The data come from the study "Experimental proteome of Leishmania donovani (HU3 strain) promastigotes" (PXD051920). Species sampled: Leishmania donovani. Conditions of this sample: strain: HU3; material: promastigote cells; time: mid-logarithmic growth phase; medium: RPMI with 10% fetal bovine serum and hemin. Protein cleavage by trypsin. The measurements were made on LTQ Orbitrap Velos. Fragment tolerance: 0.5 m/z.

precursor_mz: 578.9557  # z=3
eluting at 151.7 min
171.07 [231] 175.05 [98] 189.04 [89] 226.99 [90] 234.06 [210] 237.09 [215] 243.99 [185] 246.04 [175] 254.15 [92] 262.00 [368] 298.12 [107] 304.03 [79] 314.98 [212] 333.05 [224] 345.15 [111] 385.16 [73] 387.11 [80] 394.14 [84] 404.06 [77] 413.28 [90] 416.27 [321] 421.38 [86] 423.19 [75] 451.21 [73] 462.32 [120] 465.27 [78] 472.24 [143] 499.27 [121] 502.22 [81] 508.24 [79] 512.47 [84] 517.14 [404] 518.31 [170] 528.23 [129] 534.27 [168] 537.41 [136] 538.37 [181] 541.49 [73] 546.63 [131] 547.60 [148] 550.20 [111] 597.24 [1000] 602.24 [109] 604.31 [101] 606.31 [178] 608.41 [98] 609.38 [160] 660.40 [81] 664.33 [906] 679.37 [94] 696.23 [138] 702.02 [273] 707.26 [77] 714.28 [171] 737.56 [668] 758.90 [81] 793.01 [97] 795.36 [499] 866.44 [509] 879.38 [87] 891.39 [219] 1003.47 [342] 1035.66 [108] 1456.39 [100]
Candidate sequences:
- C(+57.02)TAANTLHAMFTAVAR - near certain
Calculated mass: 1733.8341 Da
Precursor error: +6.4 ppm
Matched intensity: 56%
Bonds covered: 13 of 15
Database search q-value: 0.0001
Precursor neutral mass: 1733.845 Da
Order not fixed by the main ion series: C1-T2, T6-L7
Marked peaks: 175.05 is y1 | 246.04 is y2 | 345.15 is y3 | 416.27 is y4 | 517.14 is y5 | 664.33 is y6 | 795.36 is y7 | 866.44 is y8 | 1003.47 is y9 | 502.22 is y9++ | 609.38 is y11++ | 702.02 is y13++ | 737.56 is y14++ | 262.00 is b2 | 333.05 is b3 | 404.06 is b4 | 660.40 is b12++ | 696.23 is b13++ | 499.27 is y5-H2O | 243.99 is b2-H2O | 314.98 is b3-H2O | 602.24 is b6-NH3 | 714.28 is b7-H2O | 234.06 is a2 | 518.31 is y5 isotope